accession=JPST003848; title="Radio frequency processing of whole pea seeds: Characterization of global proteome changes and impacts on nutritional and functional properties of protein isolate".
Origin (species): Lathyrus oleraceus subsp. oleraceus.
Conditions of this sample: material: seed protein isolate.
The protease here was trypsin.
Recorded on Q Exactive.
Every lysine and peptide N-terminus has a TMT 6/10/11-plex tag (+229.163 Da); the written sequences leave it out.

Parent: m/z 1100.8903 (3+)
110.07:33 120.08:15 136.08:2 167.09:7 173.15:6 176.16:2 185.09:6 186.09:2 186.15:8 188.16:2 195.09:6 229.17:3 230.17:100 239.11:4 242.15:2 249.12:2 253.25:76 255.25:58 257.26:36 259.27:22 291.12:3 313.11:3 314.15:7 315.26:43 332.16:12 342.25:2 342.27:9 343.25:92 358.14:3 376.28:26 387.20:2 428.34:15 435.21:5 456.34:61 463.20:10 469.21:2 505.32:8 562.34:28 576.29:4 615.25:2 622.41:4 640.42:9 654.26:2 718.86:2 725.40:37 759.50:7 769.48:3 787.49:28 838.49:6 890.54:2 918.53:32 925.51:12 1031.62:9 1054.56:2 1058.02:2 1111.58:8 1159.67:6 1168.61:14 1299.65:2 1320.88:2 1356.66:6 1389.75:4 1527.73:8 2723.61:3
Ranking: {"IIPSFMIQGGDFTHGNGMGGESIYGEK": "99%"}
PTMs: only the fixed ones; Calculated mass: 3299.6361 Da; Precursor error: +3.9 ppm; Intensity explained: 72%; Species: Pisum sativum; Neutral mass: 3299.649 Da; Residues whose order the peaks leave open: P3-S4, G9-H14, G15-N16
Fragment assignments: 376.28 -> y1, 505.32 -> y2, 562.34 -> y3, 725.40 -> y4, 838.49 -> y5, 925.51 -> y6, 1054.56 -> y7, 1111.58 -> y8, 1168.61 -> y9, 1299.65 -> y10, 1356.66 -> y11, 1527.73 -> y13, 343.25 -> b1, 456.34 -> b2, 640.42 -> b4, 787.49 -> b5, 918.53 -> b6, 1031.62 -> b7, 1159.67 -> b8, 576.29 -> y9-NH3(2+), 622.41 -> b4-H2O, 769.48 -> b5-H2O, 1058.02 -> b18-H2O(2+), 315.26 -> a1, 428.34 -> a2, 759.50 -> a5, 890.54 -> a6, 185.09 -> internal PS, 186.09 -> internal QG, 195.09 -> internal HG, 239.11 -> internal TH, 242.15 -> internal IQ, 249.12 -> internal FT, 314.15 -> internal PSF-H2O, 332.16 -> internal PSF, 358.14 -> internal QGGD, 463.20 -> internal PSFM, 110.07 -> H immonium, 120.08 -> F immonium, 136.08 -> Y immonium, 230.17 -> tag ion